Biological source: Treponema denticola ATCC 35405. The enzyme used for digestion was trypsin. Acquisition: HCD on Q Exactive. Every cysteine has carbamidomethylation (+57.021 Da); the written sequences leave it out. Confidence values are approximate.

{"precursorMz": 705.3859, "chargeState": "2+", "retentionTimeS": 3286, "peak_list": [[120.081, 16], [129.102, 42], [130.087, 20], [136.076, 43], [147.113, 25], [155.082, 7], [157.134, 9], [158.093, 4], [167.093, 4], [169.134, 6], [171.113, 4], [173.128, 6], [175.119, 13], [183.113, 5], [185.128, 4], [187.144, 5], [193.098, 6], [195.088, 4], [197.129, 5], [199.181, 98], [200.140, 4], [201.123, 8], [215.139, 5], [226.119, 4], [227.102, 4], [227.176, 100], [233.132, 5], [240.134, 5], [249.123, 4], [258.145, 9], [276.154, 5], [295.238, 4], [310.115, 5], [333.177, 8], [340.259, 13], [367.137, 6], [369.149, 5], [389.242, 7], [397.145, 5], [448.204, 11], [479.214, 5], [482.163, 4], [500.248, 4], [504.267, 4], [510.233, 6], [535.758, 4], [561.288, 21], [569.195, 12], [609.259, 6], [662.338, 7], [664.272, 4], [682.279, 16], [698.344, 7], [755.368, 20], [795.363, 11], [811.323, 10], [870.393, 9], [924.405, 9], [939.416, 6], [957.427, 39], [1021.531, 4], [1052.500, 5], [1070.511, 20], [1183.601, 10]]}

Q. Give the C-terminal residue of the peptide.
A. K (lysine).

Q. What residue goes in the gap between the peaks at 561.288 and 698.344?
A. The residue mass of histidine (H) is 137.059, which matches the gap of 137.056.

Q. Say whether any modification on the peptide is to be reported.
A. No, none.

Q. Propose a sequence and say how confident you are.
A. LLIISDGHGDLEK
How sure: 0.99
Competing matches: none close

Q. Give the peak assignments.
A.
227.176,b2
199.181,a2
129.102,y1-H2O
957.427,y9
147.113,y1
561.288,y5
755.368,y7
1070.511,y10
130.087,y1-NH3
340.259,b3
1183.601,y11
870.393,y8
258.145,y2-H2O
201.123,int. IS
698.344,y6
389.242,y3
939.416,y9-H2O
367.137,int. DGHG
173.128,int. IS-CO
183.113,int. IS-H2O
1052.500,y10-H2O
397.145,int. SDGH
479.214,y9++
276.154,y2
310.115,int. DGH
535.758,y10++
1021.531,b10
504.267,y4
167.093,int. GH-CO
195.088,int. GH

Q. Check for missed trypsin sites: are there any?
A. Count: 0.